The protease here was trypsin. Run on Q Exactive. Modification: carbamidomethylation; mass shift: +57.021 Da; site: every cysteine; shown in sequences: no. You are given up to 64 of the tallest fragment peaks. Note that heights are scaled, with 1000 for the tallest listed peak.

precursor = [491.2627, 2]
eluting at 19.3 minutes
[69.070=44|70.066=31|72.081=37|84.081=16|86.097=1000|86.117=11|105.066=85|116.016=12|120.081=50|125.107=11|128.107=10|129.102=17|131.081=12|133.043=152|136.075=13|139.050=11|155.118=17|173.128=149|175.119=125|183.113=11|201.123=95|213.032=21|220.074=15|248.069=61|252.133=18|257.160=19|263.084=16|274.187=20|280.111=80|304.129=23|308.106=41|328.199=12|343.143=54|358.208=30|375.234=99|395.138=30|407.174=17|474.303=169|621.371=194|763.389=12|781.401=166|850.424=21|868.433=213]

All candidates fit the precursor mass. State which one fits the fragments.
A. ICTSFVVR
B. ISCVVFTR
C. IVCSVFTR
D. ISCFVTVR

D = ISCFVTVR. Series b and y, matched ions: 3 for A, 5 for B, 2 for C and 8 for D.

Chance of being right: 99%
Fragment assignments:
imm. V 72.081
imm. L/I 86.097
imm. F 120.081
imm. C(cam) 133.043
a2 173.128
y1 175.119
b2-H2O 183.113
b2 201.123
internal SC-CO 220.074
internal SC 248.069
y2-NH3 257.160
y2 274.187
internal CF-CO 280.111
internal CF 308.106
b3-H2O 343.143
y3-NH3 358.208
y3 375.234
internal SCF 395.138
internal CFV 407.174
y4 474.303
y5 621.371
y6-H2O 763.389
y6 781.401
y7-H2O 850.424
y7 868.433